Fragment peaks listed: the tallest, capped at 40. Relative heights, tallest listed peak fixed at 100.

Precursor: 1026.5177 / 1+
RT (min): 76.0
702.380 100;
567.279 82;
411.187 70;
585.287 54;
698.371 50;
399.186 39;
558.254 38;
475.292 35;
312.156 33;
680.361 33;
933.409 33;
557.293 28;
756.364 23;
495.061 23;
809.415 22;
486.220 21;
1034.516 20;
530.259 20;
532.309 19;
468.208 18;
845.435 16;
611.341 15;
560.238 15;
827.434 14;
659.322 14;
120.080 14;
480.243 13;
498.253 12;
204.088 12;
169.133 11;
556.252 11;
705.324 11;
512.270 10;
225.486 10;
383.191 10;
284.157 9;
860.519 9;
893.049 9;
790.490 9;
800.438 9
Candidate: SPVDSVLFY
Chance of being right: 99%
PTMs: none | Molecular formula: C49H71N9O15 | Calculated monoisotopic mass: 1025.5070 Da | Precursor mass error: +3.4 ppm | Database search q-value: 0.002 | Organism: Homo sapiens
Assignments:
mz,ion
284.16,b3
399.19,b4
486.22,b5
585.29,b6
698.37,b7
845.44,b8
468.21,b5-H2O
567.28,b6-H2O
680.36,b7-H2O
827.43,b8-H2O
557.29,a6
312.16,int. PVD
498.25,int. PVDSV
611.34,int. PVDSVL
120.08,Imm-F

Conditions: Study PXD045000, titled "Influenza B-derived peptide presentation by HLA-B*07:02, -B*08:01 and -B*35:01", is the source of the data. Organism(s): Homo sapiens. The sample: strain: C1R.B*35:01; material: B-lymphoblastoid cells; genotype: transfected with HLA-B*35:01; treatment: uninfected; extract: HLA class I peptides immunopurified with W6/32 antibody; fraction: pool 8. Protease digestion: not performed. Source instrument: Q Exactive.